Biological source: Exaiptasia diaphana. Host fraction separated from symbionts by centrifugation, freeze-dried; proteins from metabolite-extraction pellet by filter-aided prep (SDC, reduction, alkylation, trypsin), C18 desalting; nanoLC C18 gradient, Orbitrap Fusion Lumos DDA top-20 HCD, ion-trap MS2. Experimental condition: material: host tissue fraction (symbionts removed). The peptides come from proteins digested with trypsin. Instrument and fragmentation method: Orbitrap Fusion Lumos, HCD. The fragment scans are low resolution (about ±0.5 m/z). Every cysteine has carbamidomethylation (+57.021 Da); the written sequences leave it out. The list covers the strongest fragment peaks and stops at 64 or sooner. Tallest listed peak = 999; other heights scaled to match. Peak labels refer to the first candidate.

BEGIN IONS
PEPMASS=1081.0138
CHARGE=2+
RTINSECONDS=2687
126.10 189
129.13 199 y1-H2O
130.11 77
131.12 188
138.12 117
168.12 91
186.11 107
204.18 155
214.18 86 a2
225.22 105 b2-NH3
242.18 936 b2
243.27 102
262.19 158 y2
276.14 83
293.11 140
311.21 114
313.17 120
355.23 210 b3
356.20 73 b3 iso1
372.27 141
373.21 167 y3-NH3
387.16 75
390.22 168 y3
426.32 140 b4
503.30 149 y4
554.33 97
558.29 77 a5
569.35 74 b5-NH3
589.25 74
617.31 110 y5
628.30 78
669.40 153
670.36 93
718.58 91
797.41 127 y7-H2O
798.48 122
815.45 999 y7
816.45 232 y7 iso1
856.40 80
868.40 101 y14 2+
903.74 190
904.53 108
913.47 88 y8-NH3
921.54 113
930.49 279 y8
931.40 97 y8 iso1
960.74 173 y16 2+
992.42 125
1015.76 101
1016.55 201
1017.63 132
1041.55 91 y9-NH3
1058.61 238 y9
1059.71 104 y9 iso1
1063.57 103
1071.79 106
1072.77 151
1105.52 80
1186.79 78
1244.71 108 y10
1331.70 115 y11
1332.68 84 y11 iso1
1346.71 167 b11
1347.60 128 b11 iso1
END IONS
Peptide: LQIACDESWKDPTNLQDK
Confidence in the match: 0.99
Elemental formula: C92H145N25O33S
Precursor error: -1.2 ppm
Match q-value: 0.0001
Protein match: Spectrin alpha chain (A0A913XIN2)
Location: 68-85
Species: Exaiptasia diaphana
Observed mass: 2160.013 Da
Order taken from the database: L1-Q2, C5-E7, P12-T13, D17-K18